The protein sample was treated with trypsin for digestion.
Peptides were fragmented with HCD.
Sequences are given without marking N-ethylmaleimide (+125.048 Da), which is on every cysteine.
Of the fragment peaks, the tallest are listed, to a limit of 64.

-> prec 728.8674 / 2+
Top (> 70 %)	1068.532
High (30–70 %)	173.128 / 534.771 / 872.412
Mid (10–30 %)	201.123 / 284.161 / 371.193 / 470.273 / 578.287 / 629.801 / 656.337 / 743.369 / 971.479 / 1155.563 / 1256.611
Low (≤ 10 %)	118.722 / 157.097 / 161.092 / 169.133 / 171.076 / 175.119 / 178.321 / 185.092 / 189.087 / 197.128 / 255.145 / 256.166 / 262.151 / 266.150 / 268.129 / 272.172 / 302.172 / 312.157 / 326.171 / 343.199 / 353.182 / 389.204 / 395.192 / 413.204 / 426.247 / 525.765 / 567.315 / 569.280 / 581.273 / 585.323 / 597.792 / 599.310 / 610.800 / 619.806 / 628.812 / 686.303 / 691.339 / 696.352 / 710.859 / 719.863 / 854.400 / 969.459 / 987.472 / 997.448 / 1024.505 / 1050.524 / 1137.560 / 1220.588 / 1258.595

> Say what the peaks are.
157.097 (internal SP-CO), 161.092 (internal TS-CO), 169.133 (internal PV-CO), 171.076 (internal TS-H2O), 173.128 (a2), 175.119 (y1), 185.092 (internal SP), 189.087 (internal TS), 197.128 (internal PV), 201.123 (b2), 255.145 (y2-NH3), 272.172 (y2), 284.161 (b3-H2O), 302.172 (b3), 326.171 (internal PVE), 371.193 (b4-H2O), 389.204 (b4), 413.204 (internal SPVE), 470.273 (y4), 525.765 (y10-H2O^2+), 534.771 (y10^2+), 567.315 (b6-H2O), 569.280 (y11-H2O^2+), 578.287 (y11^2+), 585.323 (b6), 599.310 (y5), 619.806 (y12-H2O^2+), 628.812 (y12^2+), 656.337 (y6), 696.352 (b7-H2O), 719.863 (p-H2O^2+), 743.369 (y7), 854.400 (y8-H2O), 872.412 (y8), 969.459 (b10-H2O), 971.479 (y9), 987.472 (b10), 1050.524 (y10-H2O), 1068.532 (y10), 1137.560 (y11-H2O), 1155.563 (y11), 1256.611 (y12)

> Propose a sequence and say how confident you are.
SLTSPVESGEPTPR (0.99)

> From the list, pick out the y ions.
y1, y2, y4, y5, y6, y7, y8, y9, y10, y11 and y12.

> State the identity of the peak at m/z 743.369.
m/z 743.369 is identified as y7, representing the last 7 residues (SGEPTPR), charge 1+.

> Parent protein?
Uncharacterized protein (Rt10032_c12g4901, A0A511KMZ5, Rhodotorula toruloides), residues 1178 to 1191 (not unique: other genes encoding it, 1).